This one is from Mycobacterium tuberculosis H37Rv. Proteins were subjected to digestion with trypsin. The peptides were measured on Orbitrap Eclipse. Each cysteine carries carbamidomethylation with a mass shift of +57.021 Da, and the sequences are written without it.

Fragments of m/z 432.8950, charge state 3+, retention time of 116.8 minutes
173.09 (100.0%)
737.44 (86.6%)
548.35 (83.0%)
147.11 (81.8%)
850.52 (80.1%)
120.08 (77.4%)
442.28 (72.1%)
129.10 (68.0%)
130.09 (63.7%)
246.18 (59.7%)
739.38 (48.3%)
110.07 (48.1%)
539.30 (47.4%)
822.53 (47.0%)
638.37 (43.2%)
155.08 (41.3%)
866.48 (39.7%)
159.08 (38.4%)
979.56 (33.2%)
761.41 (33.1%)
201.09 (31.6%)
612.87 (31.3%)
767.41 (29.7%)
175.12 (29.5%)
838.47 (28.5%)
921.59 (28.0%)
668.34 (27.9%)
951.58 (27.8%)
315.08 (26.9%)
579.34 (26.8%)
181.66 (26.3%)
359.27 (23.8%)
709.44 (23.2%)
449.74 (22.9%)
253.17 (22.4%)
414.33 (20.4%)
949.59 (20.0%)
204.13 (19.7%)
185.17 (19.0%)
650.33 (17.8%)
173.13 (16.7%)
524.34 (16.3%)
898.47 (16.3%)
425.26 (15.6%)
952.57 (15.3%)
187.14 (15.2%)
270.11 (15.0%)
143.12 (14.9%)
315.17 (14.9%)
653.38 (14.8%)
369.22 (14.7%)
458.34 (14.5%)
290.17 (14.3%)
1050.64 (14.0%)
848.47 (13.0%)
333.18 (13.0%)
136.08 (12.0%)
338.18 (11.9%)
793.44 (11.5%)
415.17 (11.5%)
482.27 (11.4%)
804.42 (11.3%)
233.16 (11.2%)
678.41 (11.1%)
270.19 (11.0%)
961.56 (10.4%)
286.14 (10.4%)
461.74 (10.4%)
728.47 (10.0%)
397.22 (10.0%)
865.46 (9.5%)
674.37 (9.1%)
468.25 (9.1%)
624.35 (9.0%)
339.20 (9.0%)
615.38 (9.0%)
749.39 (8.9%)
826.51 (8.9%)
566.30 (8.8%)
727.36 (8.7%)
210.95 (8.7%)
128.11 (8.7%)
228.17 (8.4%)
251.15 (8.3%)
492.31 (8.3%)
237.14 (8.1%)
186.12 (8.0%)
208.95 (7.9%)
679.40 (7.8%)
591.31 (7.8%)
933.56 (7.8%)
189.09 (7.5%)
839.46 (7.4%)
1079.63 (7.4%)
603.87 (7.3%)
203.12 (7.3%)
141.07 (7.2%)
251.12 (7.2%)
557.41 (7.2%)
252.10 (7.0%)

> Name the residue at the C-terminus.
Arginine (R).

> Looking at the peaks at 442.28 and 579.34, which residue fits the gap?
Measured gap 137.06 versus residue mass 137.06: a match to histidine (H).

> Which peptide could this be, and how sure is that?
DAFGLDVHPAVR (99%)

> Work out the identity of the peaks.
mz,ion
120.08,immonium F
442.28,y4
110.07,immonium H
159.08,a2
175.12,y1
579.34,y5
290.17,y5++
793.44,y7
482.27,y9++
678.41,y6
397.22,y7++
Likely interfering peptide: AELRPGDVVLVK [z=3] - y1 147.11, b2 201.09, y2 246.18, y3 359.27, y4 458.34, y5 557.41, b7 739.38, y8 826.51